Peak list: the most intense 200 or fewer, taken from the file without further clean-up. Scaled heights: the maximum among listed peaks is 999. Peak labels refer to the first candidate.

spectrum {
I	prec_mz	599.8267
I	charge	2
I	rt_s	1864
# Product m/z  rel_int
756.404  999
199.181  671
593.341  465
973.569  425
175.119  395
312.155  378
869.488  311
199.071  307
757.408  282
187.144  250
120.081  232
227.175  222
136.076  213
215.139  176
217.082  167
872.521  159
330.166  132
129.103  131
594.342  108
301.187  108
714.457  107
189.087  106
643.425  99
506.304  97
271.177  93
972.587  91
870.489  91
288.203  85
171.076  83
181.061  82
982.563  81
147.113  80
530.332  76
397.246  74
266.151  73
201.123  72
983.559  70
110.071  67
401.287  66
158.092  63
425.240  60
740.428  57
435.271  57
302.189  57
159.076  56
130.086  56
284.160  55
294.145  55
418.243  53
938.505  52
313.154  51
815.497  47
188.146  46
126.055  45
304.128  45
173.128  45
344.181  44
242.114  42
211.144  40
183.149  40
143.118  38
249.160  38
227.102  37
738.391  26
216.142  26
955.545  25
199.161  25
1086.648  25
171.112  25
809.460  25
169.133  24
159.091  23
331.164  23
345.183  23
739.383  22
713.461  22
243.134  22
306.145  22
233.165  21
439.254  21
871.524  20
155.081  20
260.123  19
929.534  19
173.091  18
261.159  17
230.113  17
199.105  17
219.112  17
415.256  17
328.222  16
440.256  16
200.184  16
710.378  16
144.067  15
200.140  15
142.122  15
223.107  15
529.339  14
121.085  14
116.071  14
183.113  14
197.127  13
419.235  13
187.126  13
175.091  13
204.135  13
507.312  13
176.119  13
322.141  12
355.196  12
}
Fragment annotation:
m/z 175.119: y1 +R
m/z 288.203: y2 +L
m/z 435.271: y3 +F
m/z 506.304: y4 +A
m/z 593.341: y5 +S
m/z 756.404: y6 +Y
m/z 869.488: y7 +I
m/z 982.563: y8 +L
m/z 217.082: b2 +ES
m/z 330.166: b3 +L
m/z 158.092: y1-NH3
m/z 271.177: y2-NH3
m/z 418.243: y3-NH3
m/z 738.391: y6-H2O
m/z 739.383: y6-NH3
m/z 199.071: b2-H2O
m/z 312.155: b3-H2O
m/z 425.240: b4-H2O
m/z 189.087: a2
m/z 159.076: int(SA)
m/z 173.128: int(SL-CO)
m/z 183.113: int(SL-H2O)
m/z 199.181: int(LI-CO)
m/z 201.123: int(SL)
m/z 219.112: int(AF)
m/z 227.175: int(LI)
m/z 233.165: int(FL-CO)
m/z 261.159: int(FL)
m/z 304.128: int(YSA-H2O)
m/z 306.145: int(SAF)
m/z 322.141: int(YSA)
m/z 120.081: imm F
m/z 136.076: imm Y
m/z 121.085: imm F iso1
m/z 200.184: int(LI-CO) iso1
m/z 507.312: y4 iso1
m/z 594.342: y5 iso1
m/z 757.408: y6 iso1
m/z 870.489: y7 iso1
m/z 983.559: y8 iso1
Proposed peptides:
* ESLIYSAFLR (99%)
Modifications: none; Precursor mass error: -0.4 ppm; Share of listed intensity explained: 63%; Bond coverage: 8 of 9; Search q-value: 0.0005; Order not shown by the fragments: E1-S2

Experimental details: Digestion of the proteins employed trypsin. Instrument | Q Exactive.